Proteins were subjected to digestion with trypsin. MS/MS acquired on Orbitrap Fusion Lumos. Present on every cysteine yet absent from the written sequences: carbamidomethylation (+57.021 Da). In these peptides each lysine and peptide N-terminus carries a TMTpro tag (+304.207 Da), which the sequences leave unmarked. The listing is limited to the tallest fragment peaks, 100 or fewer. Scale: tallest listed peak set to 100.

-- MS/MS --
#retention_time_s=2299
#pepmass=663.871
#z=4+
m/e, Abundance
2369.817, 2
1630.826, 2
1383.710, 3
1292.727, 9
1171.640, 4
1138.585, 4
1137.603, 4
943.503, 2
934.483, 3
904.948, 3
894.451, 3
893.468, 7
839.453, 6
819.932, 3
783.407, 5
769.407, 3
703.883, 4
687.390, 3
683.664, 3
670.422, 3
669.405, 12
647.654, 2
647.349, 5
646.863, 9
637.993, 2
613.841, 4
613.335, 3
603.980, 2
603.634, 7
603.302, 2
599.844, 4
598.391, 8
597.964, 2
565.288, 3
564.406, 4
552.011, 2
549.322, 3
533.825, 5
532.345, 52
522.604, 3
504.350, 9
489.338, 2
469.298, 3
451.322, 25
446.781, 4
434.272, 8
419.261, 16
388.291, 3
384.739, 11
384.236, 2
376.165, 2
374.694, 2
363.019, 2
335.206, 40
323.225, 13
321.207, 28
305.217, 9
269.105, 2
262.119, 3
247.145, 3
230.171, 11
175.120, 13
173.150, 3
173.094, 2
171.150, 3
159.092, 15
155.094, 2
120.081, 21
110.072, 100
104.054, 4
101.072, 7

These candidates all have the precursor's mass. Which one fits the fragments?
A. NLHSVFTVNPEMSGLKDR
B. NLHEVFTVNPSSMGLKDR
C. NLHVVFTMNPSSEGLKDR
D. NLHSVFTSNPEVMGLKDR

C - NLHVVFTMNPSSEGLKDR. Ion types: b and y; matched: 6 for A, 6 for B, 14 for C and 6 for D.

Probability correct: 99%
Annotated peaks:
  104.05 immonium M
  110.07 immonium H
  120.08 immonium F
  175.12 y1
  247.15 internal VF
  305.22 cleaved tag
  335.21 b3++
  384.74 b4++
  419.26 b1
  434.27 b5++
  446.78 y5++
  504.35 a2
  532.35 b2
  549.32 b7-H2O++
  646.86 y9++
  669.41 b3
  703.88 y10++
  769.41 y11++
  819.93 y12++
  893.47 y13++
  934.48 y14-NH3++
  1292.73 y9